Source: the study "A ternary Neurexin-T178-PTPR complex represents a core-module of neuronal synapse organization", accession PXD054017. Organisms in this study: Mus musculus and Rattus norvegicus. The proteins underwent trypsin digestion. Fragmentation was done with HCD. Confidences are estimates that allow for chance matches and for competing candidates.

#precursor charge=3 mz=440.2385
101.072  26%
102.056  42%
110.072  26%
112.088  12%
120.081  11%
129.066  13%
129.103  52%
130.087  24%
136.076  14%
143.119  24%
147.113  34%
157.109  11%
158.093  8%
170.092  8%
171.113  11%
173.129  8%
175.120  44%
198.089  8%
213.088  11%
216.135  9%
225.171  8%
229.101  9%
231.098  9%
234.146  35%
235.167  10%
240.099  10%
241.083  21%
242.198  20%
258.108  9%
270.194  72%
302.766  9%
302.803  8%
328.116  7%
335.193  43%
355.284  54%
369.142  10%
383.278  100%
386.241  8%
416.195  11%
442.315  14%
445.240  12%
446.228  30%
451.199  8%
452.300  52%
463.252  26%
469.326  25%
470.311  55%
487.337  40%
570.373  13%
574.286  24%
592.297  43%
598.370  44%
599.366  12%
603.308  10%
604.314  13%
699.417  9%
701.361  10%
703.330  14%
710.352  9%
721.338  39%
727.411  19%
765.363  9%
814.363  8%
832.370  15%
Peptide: RLLSQEEQTSK
Confidence: very high, 99%
Alternative assignments: n/a
PTMs: none | Elemental formula: C54H95N17O21 | Precursor mass error: +3.7 ppm | Explained intensity: 69% | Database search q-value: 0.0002
Marked peaks: 383.278 -> b3, 270.194 -> b2, 470.311 -> b4, 355.284 -> a3, 452.300 -> b4-H2O, 129.103 -> y1-H2O, 598.370 -> b5, 592.297 -> y5, 335.193 -> y3, 102.056 -> imm E, 721.338 -> y6, 234.146 -> y2, 147.113 -> y1, 446.228 -> y4-NH3, 463.252 -> y4, 101.072 -> imm Q, 130.087 -> y1-NH3, 574.286 -> y5-H2O, 242.198 -> a2, 727.411 -> b6, 832.370 -> y7-NH3, 703.330 -> y6-H2O, 442.315 -> a4, 570.373 -> a5, 112.088 -> imm R-NH3, 445.240 -> y4-H2O, 416.195 -> y7-H2O++, 240.099 -> internal-QE-H2O, 216.135 -> y2-H2O, 258.108 -> internal-QE, 699.417 -> a6